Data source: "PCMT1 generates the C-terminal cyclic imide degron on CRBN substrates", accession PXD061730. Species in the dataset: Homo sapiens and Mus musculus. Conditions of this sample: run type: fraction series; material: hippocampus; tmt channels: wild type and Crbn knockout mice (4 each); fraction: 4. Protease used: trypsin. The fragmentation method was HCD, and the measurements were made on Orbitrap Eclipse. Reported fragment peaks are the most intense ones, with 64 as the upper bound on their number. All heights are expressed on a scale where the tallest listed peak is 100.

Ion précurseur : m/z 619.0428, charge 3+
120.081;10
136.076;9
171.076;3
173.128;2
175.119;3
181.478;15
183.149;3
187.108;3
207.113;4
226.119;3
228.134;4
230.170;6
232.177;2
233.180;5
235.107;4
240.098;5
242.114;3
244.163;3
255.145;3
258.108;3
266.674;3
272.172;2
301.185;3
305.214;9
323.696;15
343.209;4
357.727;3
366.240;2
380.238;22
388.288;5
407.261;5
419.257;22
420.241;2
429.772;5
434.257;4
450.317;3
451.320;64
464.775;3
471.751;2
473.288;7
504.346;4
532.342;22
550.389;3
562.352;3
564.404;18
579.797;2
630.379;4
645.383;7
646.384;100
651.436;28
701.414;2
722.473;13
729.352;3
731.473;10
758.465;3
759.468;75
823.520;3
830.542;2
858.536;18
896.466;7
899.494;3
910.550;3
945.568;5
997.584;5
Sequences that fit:
1. (tmtpro)-NLNLVSSTASIK(tmtpro) [0.99]
Calculated mass: 1854.1072 Da
Mass error: -0.3 ppm
Explained intensity: 66%
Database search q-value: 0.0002
Precursor neutral mass: 1854.107 Da
Residues whose order the peaks leave open: none
Matched peaks:
187.108,internal VS
228.134,internal LN
305.214,whole tag
419.257,b1
451.320,y1
504.346,a2
532.342,b2
564.404,y2
646.384,b3
651.436,y3
722.473,y4
731.473,a4
759.468,b4
823.520,y5
830.542,a5
858.536,b5
910.550,y6
945.568,b6
997.584,y7